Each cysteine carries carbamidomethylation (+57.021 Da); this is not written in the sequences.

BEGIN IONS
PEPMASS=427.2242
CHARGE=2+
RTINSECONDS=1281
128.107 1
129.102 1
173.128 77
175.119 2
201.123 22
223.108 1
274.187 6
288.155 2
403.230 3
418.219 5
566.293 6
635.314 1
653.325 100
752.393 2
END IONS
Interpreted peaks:
175.12,y1 +R
274.19,y2 +V
403.23,y3 +E
566.29,y4 +Y
653.33,y5 +S
752.39,y6 +V
201.12,b2 +TV
288.16,b3 +S
635.31,y5-H2O
173.13,a2
418.22,precursor-H2O²⁺
Potential peptides:
#1 TVSYEVR (99%)
Elemental formula: C37H60N10O13
Calculated monoisotopic mass: 852.4341 Da
Precursor mass error: -0.3 ppm
Share of listed intensity explained: 99%
Stretches of unproven order: none

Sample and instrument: The sample: run type: standard. Fragmentation | HCD. These are synthetic peptides, not a digest.